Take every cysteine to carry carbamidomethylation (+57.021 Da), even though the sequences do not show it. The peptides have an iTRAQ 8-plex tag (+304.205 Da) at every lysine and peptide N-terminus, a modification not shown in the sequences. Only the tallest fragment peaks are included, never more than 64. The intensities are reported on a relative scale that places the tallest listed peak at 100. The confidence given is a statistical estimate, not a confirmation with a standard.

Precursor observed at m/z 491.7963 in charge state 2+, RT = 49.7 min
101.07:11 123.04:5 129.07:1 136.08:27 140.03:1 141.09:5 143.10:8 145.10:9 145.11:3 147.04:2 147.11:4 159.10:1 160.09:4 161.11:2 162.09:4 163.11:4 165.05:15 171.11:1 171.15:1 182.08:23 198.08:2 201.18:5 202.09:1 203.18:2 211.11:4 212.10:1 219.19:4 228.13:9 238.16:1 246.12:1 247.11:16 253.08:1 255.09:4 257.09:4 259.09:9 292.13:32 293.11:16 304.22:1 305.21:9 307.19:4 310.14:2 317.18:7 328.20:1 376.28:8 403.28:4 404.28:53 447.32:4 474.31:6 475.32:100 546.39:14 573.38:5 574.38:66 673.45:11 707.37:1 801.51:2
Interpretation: VAVVAGY
Confidence in the match: 85%
Other possibilities: something else (15%)
Mods: only the fixed ones | Formula: C39[13C]7H75N10[15N]O12 | Explained intensity: 68% | Taxon: Homo sapiens | Specificity: one end was not made by the enzyme
Fragment matches: b2+ = 475.32 | b3+ = 574.38 | b1+ = 404.28 | y3-H2O+ = 292.13 | imm(Y) = 136.08 | y1+ = 182.08 | a3+ = 546.39 | b4+ = 673.45 | internal-AG-CO = 101.07 | internal-VAG = 228.13 | tag ion = 305.21 | a1+ = 376.28 | a2+ = 447.32 | y3+ = 310.14 | b6+ = 801.51 | internal-AG = 129.07 | internal-AV = 171.11

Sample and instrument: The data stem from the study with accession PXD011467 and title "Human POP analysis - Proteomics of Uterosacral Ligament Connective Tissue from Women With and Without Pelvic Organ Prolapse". Organism: Homo sapiens. Sample conditions: material: uterosacral ligament connective tissue. The digestion used trypsin. These spectra were measured on Q Exactive.